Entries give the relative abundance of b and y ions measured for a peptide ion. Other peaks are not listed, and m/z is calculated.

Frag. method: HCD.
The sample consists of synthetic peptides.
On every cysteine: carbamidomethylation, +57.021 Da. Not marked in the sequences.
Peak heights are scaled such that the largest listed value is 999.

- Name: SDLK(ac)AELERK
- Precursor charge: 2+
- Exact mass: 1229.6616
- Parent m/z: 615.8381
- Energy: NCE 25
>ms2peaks
(514.809 m/z, 999) = y8²⁺
(745.420 m/z, 639) = y6
(915.526 m/z, 300) = y7
(303.214 m/z, 210) = y2
(458.267 m/z, 200) = y7²⁺
(486.256 m/z, 190) = b4
(674.383 m/z, 190) = y5
(545.341 m/z, 140) = y4
(1084.563 m/z, 130) = b9
(147.113 m/z, 80) = y1
(557.293 m/z, 80) = b5
(1028.610 m/z, 60) = y8
(203.066 m/z, 50) = b2
(316.150 m/z, 50) = b3
(432.257 m/z, 50) = y3
(572.322 m/z, 50) = y9²⁺
(686.336 m/z, 50) = b6
(928.462 m/z, 50) = b8

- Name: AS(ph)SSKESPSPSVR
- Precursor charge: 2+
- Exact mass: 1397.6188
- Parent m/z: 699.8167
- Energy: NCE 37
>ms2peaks
(729.389 m/z, 999) = y7
(642.357 m/z, 899) = y6
(858.432 m/z, 859) = y8
(175.119 m/z, 130) = y1
(458.272 m/z, 130) = y4
(986.527 m/z, 110) = y9
(493.767 m/z, 100) = y9²⁺
(1073.559 m/z, 70) = y10
(545.304 m/z, 60) = y5
(537.283 m/z, 40) = y10²⁺
(274.187 m/z, 10) = y2
(361.219 m/z, 10) = y3
(580.799 m/z, 10) = y11²⁺

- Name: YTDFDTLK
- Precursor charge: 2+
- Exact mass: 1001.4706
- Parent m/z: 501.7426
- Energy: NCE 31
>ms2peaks
(738.367 m/z, 999) = y6
(839.415 m/z, 889) = y7
(623.340 m/z, 380) = y5
(361.245 m/z, 230) = y3
(265.118 m/z, 170) = b2
(147.113 m/z, 140) = y1
(260.197 m/z, 140) = y2
(476.271 m/z, 120) = y4
(380.145 m/z, 20) = b3

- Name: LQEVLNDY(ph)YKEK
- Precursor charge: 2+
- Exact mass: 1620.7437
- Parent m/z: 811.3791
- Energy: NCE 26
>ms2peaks
(1152.497 m/z, 999) = y8
(371.193 m/z, 869) = b3
(1039.413 m/z, 869) = y7
(242.150 m/z, 789) = b2
(1380.608 m/z, 549) = y10
(1251.566 m/z, 509) = y9
(470.261 m/z, 410) = b4
(690.808 m/z, 370) = y10²⁺
(925.370 m/z, 230) = y6
(754.837 m/z, 210) = y11²⁺
(810.343 m/z, 190) = y5
(583.345 m/z, 160) = b5
(276.155 m/z, 90) = y2
(404.250 m/z, 80) = y3
(147.113 m/z, 70) = y1
(567.314 m/z, 70) = y4
(626.286 m/z, 70) = y9²⁺
(812.415 m/z, 70) = b7
(1475.645 m/z, 70) = b11
(576.752 m/z, 30) = y8²⁺
(520.210 m/z, 20) = y7²⁺
(697.388 m/z, 20) = b6
(738.326 m/z, 20) = b11²⁺
(1218.508 m/z, 20) = b9

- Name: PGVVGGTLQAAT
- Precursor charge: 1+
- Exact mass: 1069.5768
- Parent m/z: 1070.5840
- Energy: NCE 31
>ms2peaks
(254.150 m/z, 999) = b3
(809.452 m/z, 989) = b9
(353.218 m/z, 899) = b4
(880.489 m/z, 879) = b10
(951.526 m/z, 649) = b11
(568.309 m/z, 559) = b7
(681.393 m/z, 549) = b8
(410.240 m/z, 430) = b5
(155.081 m/z, 320) = b2
(467.261 m/z, 310) = b6
(390.198 m/z, 130) = y4
(817.441 m/z, 120) = y9
(718.373 m/z, 90) = y8